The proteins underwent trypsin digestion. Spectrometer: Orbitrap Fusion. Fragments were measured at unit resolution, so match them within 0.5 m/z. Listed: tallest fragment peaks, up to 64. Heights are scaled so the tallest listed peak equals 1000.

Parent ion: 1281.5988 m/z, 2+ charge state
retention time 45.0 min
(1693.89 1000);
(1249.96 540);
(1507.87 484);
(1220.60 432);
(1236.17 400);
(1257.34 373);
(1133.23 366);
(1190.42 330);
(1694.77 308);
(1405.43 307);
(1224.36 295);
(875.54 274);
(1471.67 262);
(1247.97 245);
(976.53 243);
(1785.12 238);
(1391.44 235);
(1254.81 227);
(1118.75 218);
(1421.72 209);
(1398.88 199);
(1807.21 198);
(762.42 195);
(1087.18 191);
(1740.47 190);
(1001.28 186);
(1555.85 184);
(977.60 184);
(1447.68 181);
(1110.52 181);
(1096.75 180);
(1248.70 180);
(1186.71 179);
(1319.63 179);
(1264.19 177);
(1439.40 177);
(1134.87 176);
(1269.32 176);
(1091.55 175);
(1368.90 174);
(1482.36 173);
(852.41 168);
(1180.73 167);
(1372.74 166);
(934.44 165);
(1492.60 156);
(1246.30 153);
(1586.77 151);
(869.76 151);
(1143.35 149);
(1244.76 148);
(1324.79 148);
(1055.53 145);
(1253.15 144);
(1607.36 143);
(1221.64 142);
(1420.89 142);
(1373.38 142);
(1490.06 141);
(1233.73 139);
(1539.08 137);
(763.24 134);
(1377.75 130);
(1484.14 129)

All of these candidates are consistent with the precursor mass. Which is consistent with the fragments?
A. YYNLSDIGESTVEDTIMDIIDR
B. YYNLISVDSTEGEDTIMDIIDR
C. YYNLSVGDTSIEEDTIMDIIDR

Answer: A

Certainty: near certain
Assigned peaks: y6 = 762.42, b7-NH3 = 852.41, y7 = 875.54, y8 = 976.53, y8 iso1 = 977.60, b9 = 1055.53, y9 = 1091.55, y20++ = 1118.75, y10 = 1220.60, y10 iso1 = 1221.64, y11 = 1319.63, y12 = 1420.89, b13 = 1471.67, y13 = 1507.87, b14 = 1586.77, y15 = 1693.89, y15 iso1 = 1694.77